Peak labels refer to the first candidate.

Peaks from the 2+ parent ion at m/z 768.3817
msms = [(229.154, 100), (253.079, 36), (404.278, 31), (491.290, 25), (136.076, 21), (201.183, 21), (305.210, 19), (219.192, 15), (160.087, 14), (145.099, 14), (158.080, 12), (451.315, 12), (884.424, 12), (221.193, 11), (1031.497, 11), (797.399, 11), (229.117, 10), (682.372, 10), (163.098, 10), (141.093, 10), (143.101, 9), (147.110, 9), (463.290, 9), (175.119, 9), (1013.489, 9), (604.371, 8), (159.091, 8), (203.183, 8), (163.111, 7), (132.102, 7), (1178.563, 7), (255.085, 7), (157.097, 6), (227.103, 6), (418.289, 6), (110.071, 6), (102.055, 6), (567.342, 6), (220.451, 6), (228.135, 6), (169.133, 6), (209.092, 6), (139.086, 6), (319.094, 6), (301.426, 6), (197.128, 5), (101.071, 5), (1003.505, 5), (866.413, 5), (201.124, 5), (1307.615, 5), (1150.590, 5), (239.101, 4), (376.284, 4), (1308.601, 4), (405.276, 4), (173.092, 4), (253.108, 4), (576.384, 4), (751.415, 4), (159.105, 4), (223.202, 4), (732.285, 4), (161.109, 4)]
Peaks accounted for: 132.102 y1+ +L | 229.154 y2+ +P | 404.278 b1+ +[iTRAQ8plex]-V | 567.342 b2+ +Y | 682.372 b3+ +D | 797.399 b4+ +D | 884.424 b5+ +S | 1031.497 b6+ +F | 1178.563 b7+ +F | 1307.615 b8+ +E | 866.413 b5-H2O+ | 1013.489 b6-H2O+ | 376.284 a1+ | 1003.505 a6+ | 102.055 immonium E | 136.076 immonium Y | 305.210 cleaved tag
First choice: [iTRAQ8plex]-VYDDSFFEPL
Match confidence: 0.99
Modifications: an iTRAQ 8-plex tag on the N-terminus; Precursor mass error: -0.6 ppm; Share of listed intensity explained: 40%; Protein's organism: Penaeus vannamei; Specificity: one end was not made by the enzyme

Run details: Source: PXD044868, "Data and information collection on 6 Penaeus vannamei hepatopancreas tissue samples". Sample from Penaeus vannamei. Sample details: material: hepatopancreas; treatment: white spot syndrome virus infection; time: 12 h post infection. The digest was prepared with trypsin. These spectra were measured on Q Exactive HF.